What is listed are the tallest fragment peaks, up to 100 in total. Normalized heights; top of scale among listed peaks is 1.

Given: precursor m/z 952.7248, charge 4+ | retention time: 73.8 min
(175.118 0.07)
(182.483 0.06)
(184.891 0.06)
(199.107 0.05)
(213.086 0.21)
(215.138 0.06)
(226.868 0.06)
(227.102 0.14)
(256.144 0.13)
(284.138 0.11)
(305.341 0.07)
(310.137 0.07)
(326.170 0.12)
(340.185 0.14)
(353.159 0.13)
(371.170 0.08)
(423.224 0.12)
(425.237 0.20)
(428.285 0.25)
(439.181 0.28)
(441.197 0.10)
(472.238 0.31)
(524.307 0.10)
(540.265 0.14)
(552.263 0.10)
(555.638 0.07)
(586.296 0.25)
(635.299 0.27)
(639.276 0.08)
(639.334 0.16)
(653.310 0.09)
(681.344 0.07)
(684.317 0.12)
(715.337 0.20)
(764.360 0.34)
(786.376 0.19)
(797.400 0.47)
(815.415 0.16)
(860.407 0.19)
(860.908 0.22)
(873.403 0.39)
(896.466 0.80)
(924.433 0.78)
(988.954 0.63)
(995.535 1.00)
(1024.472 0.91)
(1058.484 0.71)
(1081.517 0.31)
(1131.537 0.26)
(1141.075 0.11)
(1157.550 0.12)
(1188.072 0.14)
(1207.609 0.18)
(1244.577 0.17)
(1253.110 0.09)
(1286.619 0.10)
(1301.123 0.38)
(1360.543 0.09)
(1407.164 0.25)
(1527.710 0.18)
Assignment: not identified
Measured neutral mass: 3806.870 Da

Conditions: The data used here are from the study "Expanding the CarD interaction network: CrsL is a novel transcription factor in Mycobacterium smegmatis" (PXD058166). The analysed material came from Mycolicibacterium smegmatis. Conditions of this sample: material: cells; genotype: CarD-FLAG; treatment: anhydrotetracycline induction; dose: 1 ng/mL anhydrotetracycline; time: exponential phase (6 h); medium: Middlebrook 7H9 with 0.2% glycerol and 0.05% Tween 80; extract: anti-FLAG immunoprecipitation eluate. The enzyme used for digestion was trypsin. Run on Orbitrap Fusion Lumos, fragmented with HCD.